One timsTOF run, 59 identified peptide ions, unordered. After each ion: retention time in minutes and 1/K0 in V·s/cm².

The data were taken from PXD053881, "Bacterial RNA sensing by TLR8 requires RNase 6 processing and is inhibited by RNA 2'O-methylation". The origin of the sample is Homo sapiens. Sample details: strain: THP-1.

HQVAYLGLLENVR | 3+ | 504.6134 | 66.2 min | 0.822
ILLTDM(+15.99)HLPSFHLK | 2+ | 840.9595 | 42.7 min | 1.115
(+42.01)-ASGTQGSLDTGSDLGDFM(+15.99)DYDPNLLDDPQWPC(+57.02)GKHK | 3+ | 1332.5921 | 56.1 min | 1.115
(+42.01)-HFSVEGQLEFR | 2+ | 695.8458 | 65.5 min | 0.980
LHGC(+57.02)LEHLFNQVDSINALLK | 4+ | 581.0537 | 83.2 min | 0.856
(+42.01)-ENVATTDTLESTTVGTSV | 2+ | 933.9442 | 70.1 min | 1.109
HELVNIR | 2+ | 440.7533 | 13.7 min | 0.820
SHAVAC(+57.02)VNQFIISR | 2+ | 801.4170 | 46.7 min | 1.037
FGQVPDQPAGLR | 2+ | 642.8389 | 39.6 min | 0.917
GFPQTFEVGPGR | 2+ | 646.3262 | 57.0 min | 0.904
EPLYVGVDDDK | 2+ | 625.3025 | 36.0 min | 0.931
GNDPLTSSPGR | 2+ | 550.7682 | 14.5 min | 0.846
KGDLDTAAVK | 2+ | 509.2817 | 7.7 min | 0.846
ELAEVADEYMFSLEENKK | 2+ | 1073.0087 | 75.1 min | 1.256
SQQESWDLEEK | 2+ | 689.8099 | 31.0 min | 0.941
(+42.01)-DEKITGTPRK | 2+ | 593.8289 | 9.4 min | 0.943
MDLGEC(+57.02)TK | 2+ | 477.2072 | 14.6 min | 0.796
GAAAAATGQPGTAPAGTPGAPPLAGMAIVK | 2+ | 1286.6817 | 68.8 min | 1.286
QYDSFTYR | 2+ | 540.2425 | 28.2 min | 0.855
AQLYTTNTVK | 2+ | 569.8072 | 17.1 min | 0.910
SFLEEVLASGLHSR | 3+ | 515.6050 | 81.0 min | 0.830
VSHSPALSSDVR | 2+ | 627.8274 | 10.3 min | 0.929
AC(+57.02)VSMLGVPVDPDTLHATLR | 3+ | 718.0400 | 76.2 min | 0.968
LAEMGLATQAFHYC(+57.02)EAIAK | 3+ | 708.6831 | 71.2 min | 0.937
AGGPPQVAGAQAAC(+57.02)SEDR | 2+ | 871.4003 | 20.4 min | 1.053
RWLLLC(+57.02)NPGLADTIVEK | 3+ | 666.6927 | 77.7 min | 0.846
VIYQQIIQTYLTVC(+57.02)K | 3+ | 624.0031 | 86.0 min | 0.857
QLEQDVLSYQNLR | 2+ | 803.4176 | 60.9 min | 1.027
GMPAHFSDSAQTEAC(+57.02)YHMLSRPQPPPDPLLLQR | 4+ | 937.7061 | 68.6 min | 1.018
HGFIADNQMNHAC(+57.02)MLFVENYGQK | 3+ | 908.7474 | 67.2 min | 1.015
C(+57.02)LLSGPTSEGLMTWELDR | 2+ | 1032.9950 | 83.3 min | 1.184
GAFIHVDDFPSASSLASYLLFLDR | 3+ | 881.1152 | 94.4 min | 0.969
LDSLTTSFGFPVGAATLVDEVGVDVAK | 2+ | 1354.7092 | 93.0 min | 1.374
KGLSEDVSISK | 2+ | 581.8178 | 17.6 min | 0.883
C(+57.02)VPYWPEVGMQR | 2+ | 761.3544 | 67.1 min | 0.980
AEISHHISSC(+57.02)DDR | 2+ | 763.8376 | 6.7 min | 0.985
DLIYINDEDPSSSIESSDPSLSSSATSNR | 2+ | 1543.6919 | 72.9 min | 1.401
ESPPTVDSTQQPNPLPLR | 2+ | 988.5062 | 52.9 min | 1.126
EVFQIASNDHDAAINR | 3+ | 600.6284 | 39.1 min | 0.833
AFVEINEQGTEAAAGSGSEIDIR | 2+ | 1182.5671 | 65.6 min | 1.238
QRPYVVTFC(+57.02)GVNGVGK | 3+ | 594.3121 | 50.3 min | 0.878
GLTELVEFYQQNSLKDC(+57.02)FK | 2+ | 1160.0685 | 83.6 min | 1.343
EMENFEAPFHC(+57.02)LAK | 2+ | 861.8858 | 60.9 min | 1.086
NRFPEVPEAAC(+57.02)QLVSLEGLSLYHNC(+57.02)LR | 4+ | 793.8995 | 84.9 min | 1.053
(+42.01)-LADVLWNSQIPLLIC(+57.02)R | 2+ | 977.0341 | 94.5 min | 1.154
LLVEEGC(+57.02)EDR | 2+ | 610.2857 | 22.3 min | 0.894
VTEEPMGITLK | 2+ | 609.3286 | 47.2 min | 0.918
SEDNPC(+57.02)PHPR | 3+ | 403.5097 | 3.1 min | 0.705
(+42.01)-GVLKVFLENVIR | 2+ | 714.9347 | 91.1 min | 0.992
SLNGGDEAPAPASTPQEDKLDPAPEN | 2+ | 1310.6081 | 43.6 min | 1.278
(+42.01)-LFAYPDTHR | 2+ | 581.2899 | 51.1 min | 0.902
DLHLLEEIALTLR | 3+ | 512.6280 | 91.7 min | 0.793
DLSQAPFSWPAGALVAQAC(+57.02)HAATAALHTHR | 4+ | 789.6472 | 88.0 min | 1.005
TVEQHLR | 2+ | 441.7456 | 4.7 min | 0.799
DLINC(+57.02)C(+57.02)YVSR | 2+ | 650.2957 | 44.6 min | 0.943
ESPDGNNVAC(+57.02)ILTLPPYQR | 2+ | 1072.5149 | 75.3 min | 1.191
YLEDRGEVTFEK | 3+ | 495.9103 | 30.6 min | 0.787
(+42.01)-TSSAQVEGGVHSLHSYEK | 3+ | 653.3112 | 27.0 min | 0.926
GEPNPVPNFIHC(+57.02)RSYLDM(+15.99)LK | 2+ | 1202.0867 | 53.5 min | 1.251